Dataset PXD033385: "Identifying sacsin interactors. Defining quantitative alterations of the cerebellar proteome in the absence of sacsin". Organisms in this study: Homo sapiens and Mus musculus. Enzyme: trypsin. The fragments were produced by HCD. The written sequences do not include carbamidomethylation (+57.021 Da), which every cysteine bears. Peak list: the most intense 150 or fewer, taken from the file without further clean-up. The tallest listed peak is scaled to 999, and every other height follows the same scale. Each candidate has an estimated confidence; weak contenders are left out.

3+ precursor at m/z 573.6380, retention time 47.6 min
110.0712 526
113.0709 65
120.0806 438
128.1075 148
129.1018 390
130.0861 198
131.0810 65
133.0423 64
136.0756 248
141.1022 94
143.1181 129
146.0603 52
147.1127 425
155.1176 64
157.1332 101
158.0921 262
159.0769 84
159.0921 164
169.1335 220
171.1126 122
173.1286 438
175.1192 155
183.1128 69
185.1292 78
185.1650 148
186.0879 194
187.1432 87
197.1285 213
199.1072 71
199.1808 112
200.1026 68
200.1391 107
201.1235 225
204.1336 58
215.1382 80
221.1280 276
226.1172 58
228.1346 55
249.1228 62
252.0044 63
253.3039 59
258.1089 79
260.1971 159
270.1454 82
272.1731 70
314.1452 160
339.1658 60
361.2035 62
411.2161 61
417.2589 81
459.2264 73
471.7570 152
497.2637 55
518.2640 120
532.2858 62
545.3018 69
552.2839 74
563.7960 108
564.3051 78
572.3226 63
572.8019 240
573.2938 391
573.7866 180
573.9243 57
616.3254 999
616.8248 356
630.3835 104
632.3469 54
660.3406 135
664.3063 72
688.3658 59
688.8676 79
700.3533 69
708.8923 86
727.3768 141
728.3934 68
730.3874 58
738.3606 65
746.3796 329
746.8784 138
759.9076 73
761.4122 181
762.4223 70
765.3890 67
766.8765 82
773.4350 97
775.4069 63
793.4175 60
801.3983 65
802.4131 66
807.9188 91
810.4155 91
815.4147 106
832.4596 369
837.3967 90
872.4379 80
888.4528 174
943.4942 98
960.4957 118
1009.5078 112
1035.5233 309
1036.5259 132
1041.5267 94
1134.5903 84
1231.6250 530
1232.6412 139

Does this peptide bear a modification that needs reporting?
No.

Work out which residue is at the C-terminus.
K = lysine.

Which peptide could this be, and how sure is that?
VTSSIPVFDLQDGGRK
Match confidence: 99%

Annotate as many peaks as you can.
[(120.0806, "F immonium"), (129.1018, "y1-H2O"), (130.0861, "y1-NH3"), (147.1127, "y1"), (173.1286, "a2"), (183.1128, "b2-H2O"), (201.1235, "b2"), (270.1454, "b3-H2O"), (417.2589, "y4"), (459.2264, "internal PVFD"), (518.2640, "y9++"), (532.2858, "y5"), (616.3254, "y11++"), (616.8248, "y11++ iso1"), (660.3406, "y6"), (759.9076, "y14++"), (773.4350, "y7"), (810.4155, "y15++"), (888.4528, "y8"), (1035.5233, "y9"), (1036.5259, "y9 iso1"), (1134.5903, "y10")]

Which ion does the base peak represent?
m/z 616.3254 is assigned as y11++, that is, the last 11 residues (PVFDLQDGGRK), charge 2+.